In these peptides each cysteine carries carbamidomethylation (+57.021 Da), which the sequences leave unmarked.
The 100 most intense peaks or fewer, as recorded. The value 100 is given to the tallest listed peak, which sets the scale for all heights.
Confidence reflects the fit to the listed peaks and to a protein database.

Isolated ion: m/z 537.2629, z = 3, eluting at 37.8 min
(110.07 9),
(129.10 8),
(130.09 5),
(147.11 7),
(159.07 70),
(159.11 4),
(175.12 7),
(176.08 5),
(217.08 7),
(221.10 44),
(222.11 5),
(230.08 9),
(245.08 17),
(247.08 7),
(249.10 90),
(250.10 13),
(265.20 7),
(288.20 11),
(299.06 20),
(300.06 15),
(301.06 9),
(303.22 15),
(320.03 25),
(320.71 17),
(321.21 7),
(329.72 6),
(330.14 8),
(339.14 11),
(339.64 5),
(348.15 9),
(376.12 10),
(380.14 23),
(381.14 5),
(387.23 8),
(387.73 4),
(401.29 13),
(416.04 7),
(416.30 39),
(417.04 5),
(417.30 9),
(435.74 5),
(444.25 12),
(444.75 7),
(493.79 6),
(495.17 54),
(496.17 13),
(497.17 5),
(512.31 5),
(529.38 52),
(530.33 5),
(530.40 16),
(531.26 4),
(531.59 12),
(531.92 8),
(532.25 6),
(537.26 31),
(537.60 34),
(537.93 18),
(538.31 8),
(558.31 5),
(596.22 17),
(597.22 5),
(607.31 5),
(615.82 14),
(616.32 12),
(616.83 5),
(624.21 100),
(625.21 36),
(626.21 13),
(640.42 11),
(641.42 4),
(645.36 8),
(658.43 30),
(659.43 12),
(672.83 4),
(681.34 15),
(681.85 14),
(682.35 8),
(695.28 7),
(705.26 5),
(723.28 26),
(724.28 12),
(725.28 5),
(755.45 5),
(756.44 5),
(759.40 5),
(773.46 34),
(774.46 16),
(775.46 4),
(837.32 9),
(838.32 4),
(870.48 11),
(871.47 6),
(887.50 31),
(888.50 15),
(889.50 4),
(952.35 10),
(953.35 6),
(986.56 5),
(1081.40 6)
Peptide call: (-17.03)-QHMDEVNDELIRK 99%
Bonds covered: 11 of 12 | Residues the ladder does not order: Q1-H2
Explained peaks: 147.11 (y1+); 303.22 (y2+); 416.30 (y3+); 529.38 (y4+); 265.20 (y4++); 658.43 (y5+); 329.72 (y5++); 773.46 (y6+); 387.23 (y6++); 887.50 (y7+); 444.25 (y7++); 986.56 (y8+); 493.79 (y8++); 558.31 (y9++); 615.82 (y10++); 681.34 (y11++); 249.10 (b2+); 380.14 (b3+); 495.17 (b4+); 624.21 (b5+); 723.28 (b6+); 837.32 (b7+); 952.35 (b8+); 1081.40 (b9+); 129.10 (y1-H2O+); 130.09 (y1-NH3+); 640.42 (y5-H2O+); 320.71 (y5-H2O++); 755.45 (y6-H2O+); 870.48 (y7-NH3+); 435.74 (y7-NH3++); 607.31 (y10-NH3++); 672.83 (y11-NH3++); 705.26 (b6-H2O+); 221.10 (a2+); 596.22 (a5+); 695.28 (a6+); 531.59 (parent-NH3+++); 537.26 (parent+++); 217.08 (internal-DE-CO); 230.08 (internal-ND); 245.08 (internal-DE); 247.08 (internal-MD); 376.12 (internal-MDE); 110.07 (immonium H); 222.11 (a2+ iso1); 250.10 (b2+ iso1); 321.21 (y5-H2O++ iso1); 381.14 (b3+ iso1); 387.73 (y6++ iso1); 417.30 (y3+ iso1); 444.75 (y7++ iso1); 496.17 (b4+ iso1); 531.92 (parent-NH3+++ iso1); 532.25 (parent-NH3+++ iso2); 537.60 (parent+++ iso1); 537.93 (parent+++ iso2); 597.22 (a5+ iso1); 616.32 (y10++ iso1); 616.83 (y10++ iso2); 625.21 (b5+ iso1); 626.21 (b5+ iso2); 641.42 (y5-H2O+ iso1); 659.43 (y5+ iso1); 681.85 (y11++ iso1); 682.35 (y11++ iso2); 724.28 (b6+ iso1); 725.28 (b6+ iso2); 774.46 (y6+ iso1); 775.46 (y6+ iso2); 871.47 (y7-NH3+ iso1); 888.50 (y7+ iso1); 889.50 (y7+ iso2); 953.35 (b8+ iso1)

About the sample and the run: Material from Homo sapiens was analysed. Fragmentation was carried out by HCD.